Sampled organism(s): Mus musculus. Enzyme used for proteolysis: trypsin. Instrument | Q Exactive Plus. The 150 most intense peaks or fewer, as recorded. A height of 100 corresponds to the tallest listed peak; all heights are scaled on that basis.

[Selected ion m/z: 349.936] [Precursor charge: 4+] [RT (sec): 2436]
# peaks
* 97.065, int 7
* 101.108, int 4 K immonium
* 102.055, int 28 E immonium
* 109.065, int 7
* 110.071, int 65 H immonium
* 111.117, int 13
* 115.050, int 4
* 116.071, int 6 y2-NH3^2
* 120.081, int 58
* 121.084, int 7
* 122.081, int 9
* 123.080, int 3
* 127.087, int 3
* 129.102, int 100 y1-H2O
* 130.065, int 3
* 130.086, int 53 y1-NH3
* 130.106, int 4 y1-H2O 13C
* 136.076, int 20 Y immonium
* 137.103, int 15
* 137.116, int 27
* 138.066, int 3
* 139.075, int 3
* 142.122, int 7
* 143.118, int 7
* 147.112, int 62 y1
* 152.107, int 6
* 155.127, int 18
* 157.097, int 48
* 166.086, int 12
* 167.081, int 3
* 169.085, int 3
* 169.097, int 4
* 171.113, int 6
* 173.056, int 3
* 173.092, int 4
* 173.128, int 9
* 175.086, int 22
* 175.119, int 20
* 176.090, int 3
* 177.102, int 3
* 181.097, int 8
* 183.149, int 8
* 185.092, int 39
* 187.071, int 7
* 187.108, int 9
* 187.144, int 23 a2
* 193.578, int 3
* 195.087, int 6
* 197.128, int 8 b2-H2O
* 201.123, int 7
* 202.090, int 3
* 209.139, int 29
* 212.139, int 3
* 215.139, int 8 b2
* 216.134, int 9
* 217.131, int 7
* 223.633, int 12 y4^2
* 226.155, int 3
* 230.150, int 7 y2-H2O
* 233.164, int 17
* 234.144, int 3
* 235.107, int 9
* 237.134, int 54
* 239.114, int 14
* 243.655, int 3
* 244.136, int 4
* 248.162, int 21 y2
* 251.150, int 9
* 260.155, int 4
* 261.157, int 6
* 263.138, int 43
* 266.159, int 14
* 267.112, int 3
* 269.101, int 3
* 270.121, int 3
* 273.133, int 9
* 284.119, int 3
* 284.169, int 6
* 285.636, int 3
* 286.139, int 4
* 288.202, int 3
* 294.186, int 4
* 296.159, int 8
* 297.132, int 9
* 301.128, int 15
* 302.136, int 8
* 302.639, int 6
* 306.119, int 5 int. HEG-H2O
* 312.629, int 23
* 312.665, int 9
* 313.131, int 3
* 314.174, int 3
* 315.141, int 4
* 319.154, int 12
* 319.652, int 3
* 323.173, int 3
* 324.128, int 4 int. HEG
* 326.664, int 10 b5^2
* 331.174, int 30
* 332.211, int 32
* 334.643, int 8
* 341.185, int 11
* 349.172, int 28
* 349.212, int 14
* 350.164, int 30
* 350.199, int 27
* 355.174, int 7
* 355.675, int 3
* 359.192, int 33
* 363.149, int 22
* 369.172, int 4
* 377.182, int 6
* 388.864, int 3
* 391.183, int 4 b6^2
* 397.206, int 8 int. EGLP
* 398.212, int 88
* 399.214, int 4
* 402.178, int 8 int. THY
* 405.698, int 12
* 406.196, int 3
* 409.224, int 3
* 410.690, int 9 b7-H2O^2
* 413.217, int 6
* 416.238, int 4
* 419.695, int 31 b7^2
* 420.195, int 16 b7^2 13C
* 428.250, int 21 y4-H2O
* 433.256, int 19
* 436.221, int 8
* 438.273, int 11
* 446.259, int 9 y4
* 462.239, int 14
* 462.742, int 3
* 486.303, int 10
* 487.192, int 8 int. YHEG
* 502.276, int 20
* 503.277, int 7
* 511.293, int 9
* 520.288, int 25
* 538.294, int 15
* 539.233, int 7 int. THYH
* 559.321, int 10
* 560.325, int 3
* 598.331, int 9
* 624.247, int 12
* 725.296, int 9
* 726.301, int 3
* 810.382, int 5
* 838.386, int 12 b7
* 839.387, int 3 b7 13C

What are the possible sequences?
1) LTHYHEGLPTTK	almost certain, 99%

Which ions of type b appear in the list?
b2, b5, b6 and b7.

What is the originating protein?
Procollagen-lysine,2-oxoglutarate 5-dioxygenase 1 (Plod1, Q9R0E2), residues 705 to 716 (not unique: other genes encoding it, 1).

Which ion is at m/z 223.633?
The peak at m/z 223.633 is y4^2: the last 4 residues (PTTK), charge 2+.